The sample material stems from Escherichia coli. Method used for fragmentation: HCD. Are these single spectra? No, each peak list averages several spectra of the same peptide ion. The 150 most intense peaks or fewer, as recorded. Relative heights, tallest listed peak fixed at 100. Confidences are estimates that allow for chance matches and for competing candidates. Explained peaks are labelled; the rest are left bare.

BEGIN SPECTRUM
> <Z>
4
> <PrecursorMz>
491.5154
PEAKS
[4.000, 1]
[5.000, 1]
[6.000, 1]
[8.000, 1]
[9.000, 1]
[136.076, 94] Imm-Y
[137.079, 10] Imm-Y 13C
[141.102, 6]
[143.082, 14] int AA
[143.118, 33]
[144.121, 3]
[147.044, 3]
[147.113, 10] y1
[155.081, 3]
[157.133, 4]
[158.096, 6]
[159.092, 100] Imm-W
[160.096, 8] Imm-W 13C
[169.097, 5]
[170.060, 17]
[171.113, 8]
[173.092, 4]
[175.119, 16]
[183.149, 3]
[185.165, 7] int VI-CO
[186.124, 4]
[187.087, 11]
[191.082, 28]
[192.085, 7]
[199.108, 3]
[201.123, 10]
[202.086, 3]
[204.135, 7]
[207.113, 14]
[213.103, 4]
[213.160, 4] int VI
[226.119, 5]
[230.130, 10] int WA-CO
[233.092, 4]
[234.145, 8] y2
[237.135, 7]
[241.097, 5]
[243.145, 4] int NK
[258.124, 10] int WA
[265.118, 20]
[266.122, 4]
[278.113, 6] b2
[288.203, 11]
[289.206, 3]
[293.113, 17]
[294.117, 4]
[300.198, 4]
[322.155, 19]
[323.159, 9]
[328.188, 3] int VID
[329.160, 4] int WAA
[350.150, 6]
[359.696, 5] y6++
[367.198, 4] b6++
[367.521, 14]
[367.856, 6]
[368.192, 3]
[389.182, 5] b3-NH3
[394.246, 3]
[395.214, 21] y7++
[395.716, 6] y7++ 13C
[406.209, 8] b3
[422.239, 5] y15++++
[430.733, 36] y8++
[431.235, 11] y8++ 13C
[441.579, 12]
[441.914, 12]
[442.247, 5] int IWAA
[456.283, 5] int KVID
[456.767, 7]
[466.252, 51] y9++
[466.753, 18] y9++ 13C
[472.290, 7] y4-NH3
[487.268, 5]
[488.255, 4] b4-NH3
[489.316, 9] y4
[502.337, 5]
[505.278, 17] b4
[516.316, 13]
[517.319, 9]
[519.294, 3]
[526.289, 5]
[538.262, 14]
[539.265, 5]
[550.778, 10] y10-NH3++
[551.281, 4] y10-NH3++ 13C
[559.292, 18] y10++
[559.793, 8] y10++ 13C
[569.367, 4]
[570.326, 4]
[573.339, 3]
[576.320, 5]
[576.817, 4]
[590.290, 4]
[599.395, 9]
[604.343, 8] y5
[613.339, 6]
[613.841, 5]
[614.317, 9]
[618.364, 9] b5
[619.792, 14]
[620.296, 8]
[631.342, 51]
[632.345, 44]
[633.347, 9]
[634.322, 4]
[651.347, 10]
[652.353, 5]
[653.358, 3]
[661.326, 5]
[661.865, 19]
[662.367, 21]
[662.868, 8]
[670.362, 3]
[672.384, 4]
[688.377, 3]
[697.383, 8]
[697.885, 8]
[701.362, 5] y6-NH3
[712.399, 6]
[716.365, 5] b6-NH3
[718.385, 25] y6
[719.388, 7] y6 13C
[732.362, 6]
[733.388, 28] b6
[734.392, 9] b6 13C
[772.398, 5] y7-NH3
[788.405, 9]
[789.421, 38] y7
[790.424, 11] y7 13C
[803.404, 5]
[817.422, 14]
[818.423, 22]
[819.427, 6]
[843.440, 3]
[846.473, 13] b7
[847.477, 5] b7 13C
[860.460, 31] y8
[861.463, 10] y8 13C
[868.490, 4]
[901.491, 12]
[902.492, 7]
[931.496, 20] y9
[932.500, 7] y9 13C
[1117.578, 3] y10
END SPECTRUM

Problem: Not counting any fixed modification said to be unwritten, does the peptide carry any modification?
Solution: Nope.

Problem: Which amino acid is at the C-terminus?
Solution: It is lysine (K).

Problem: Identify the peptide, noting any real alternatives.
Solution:
1) YNKVIDIWAAANDRVSK (secure, 99%)